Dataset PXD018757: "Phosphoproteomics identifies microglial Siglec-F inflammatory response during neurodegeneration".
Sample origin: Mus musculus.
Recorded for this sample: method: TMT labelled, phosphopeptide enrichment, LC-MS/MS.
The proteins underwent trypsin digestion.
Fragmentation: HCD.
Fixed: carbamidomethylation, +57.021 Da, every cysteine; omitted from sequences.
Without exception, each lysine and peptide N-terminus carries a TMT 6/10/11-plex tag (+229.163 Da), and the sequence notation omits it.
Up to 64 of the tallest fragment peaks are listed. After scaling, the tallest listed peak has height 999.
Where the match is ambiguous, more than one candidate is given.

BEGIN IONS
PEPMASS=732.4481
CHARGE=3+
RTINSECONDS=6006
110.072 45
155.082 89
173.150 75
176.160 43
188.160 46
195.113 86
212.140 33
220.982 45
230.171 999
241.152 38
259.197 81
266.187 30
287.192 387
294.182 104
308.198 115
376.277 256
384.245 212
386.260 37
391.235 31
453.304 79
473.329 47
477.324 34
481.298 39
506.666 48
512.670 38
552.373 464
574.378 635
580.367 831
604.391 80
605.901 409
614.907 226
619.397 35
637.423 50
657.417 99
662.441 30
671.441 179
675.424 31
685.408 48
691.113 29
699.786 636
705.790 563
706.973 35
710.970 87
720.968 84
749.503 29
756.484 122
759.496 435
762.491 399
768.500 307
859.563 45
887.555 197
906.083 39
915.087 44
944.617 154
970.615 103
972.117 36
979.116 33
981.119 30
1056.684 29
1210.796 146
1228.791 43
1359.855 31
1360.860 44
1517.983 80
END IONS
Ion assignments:
mz,ion
230.171,whole tag
580.367,b4
699.786,p-H3PO4+++
574.378,y3
552.373,a4
759.496,y10-H3PO4++
605.901,y7-H3PO4++
762.491,b11-H3PO4++
287.192,b1
376.277,y1
384.245,b2
887.555,b7
671.441,b9++
1210.796,y7-H3PO4
756.484,y5-H3PO4
308.198,int(PPL)
294.182,int(PPV)
657.417,y4-H3PO4
710.970,y9-H3PO4++
195.113,int(PP)
720.968,b10++
259.197,a1
1517.983,y10-H3PO4
453.304,a3
859.563,a7
906.083,y13-H3PO4++
481.298,b3
477.324,y2
391.235,int(PPVP)
Match: GPPVPPLPKVT[+79.9663]PTK [firm]
Modifications: phosphorylation on T11 | Precursor error: +5.7 ppm | Explained intensity: 74% | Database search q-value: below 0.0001 | Observed mass: 2194.322 Da | Order taken from the database: P5-L7, P8-K9